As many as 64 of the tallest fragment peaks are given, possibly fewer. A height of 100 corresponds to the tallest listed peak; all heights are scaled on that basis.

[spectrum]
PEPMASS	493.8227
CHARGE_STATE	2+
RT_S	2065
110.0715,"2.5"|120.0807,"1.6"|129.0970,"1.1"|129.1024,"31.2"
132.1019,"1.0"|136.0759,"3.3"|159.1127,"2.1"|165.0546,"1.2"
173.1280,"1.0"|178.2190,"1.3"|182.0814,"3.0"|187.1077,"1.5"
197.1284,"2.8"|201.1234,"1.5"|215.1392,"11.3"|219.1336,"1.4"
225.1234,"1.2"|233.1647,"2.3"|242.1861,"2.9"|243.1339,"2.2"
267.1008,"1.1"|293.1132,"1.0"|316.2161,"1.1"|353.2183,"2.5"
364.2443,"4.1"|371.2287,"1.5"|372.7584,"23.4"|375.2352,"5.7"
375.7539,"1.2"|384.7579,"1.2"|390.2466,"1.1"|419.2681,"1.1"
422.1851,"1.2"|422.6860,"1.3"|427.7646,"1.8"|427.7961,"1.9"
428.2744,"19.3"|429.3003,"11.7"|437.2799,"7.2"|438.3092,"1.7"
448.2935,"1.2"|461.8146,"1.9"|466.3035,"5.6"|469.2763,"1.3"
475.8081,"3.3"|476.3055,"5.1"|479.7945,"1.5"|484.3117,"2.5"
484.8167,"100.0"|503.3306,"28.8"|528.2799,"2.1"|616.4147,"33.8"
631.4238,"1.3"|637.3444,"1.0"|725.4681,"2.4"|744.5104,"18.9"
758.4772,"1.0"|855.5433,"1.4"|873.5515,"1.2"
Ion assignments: y1 = 132.1019, y2-H2O = 201.1234, a2 = 215.1392, y2 = 219.1336, b2-H2O = 225.1234, int LK = 242.1861, b2 = 243.1339, b3-H2O = 353.2183, y6-NH3²⁺ = 364.2443, b3 = 371.2287, y6²⁺ = 372.7584, y3 = 375.2352, b6-H2O²⁺ = 375.7539, b6²⁺ = 384.7579, b7-H2O²⁺ = 419.2681, b7²⁺ = 428.2744, y7²⁺ = 429.3003, b4-H2O = 466.3035, b4 = 484.3117, prec-H2O²⁺ = 484.8167, y4 = 503.3306, y5 = 616.4147, y6 = 744.5104, b7 = 855.5433
ID: ELKIKRSL, probability 0.99
Precursor error: +2.5 ppm
Backbone bonds with an ion: 7 of 7

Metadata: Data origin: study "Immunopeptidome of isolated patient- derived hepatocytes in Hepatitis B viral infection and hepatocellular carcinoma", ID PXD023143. In terms of species, the sample is from Homo sapiens. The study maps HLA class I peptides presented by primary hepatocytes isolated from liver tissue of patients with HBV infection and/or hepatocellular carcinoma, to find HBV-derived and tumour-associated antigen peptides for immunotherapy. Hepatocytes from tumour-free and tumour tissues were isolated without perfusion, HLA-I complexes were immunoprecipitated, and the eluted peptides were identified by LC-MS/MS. Experimental condition: extract: HLA-I bound peptides (immunoprecipitation). Digestion enzyme: none used. Acquisition details: instrument Orbitrap Fusion Lumos, fragmentation HCD.